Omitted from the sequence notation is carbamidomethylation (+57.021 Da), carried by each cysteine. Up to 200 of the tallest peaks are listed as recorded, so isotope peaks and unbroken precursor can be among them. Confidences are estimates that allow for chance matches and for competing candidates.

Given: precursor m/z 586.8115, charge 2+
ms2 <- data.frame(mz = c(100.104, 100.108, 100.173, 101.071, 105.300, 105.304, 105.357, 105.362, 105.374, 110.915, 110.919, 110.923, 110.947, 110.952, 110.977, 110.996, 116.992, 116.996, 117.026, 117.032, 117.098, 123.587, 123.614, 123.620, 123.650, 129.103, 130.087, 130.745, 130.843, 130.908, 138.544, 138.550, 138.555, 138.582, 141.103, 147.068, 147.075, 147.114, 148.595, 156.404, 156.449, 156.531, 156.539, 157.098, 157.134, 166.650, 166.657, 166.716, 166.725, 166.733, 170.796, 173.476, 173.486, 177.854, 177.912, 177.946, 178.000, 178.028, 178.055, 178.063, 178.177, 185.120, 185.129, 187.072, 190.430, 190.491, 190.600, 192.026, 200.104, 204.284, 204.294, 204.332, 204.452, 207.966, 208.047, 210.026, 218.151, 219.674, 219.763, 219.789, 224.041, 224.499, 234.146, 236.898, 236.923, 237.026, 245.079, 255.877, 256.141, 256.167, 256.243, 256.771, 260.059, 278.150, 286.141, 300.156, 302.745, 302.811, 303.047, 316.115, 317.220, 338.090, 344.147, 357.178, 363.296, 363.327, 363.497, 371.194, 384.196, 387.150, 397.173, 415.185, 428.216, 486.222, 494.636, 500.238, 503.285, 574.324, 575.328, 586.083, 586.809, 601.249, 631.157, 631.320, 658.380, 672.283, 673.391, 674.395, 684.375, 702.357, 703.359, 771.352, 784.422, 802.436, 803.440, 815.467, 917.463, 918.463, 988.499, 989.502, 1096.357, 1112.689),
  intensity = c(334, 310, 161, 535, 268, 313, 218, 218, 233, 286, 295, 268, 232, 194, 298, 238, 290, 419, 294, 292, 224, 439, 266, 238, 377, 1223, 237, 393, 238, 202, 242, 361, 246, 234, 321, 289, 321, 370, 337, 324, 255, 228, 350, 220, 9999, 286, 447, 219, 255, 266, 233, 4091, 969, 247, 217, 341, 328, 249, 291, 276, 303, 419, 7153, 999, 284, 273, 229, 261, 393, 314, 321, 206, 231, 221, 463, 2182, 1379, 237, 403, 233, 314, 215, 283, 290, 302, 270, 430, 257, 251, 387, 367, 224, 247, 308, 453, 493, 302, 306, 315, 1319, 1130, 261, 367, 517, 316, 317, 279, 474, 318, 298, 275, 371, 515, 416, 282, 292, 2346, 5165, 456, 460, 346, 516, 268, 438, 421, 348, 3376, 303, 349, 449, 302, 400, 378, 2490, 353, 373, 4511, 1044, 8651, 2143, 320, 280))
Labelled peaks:
129.10	y1-H2O+
130.09	y1-NH3+
147.11	y1+
157.13	a2+
185.13	b2+
187.07	int. AD
218.15	y2+
245.08	int. DE
256.17	b3+
286.14	int. GEV
300.16	int. LAD
316.12	int. ADE
317.22	y3+
344.15	int. DEV
357.18	int. EVAG
371.19	b4+
415.19	int. ADEV
500.24	b5+
503.29	y5+
574.32	y6+
575.33	y6+ isotope
673.39	y7+
674.40	y7+ isotope
784.42	y8-H2O+
802.44	y8+
803.44	y8+ isotope
917.46	y9+
918.46	y9+ isotope
988.50	y10+
989.50	y10+ isotope
Candidate sequences:
1. ALADEVAGEVAK	99%
Formula: C50H85N13O19
Calculated monoisotopic mass: 1171.6085 Da
Matched intensity: 59%
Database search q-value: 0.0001
Source protein: Uncharacterized protein (DVU_0993, Q72DD6)
Position in protein: 66-77
Precursor neutral mass: 1171.608 Da
Residues whose order the peaks leave open: A1-L2, G8-E9

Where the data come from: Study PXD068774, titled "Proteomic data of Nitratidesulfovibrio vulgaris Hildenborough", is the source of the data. Derived from Nitratidesulfovibrio vulgaris str. Hildenborough. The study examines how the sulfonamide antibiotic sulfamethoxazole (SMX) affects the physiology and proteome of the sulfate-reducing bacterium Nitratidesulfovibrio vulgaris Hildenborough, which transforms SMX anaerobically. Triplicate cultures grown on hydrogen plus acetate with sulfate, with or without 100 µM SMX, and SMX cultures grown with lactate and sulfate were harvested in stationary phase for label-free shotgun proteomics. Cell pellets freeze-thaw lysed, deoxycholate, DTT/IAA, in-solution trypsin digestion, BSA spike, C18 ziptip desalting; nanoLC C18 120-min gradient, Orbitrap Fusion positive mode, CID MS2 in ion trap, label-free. Experimental condition: strain: Hildenborough DSM 644; material: whole cell pellet; treatment: no sulfamethoxazole; dose: 0 µM; medium: hydrogen, acetate, sulfate; time: day 31, late stationary phase; extract: tryptic digest of crude extract. Protease for the digest: trypsin. Acquisition details: instrument Orbitrap Fusion, fragmentation HCD.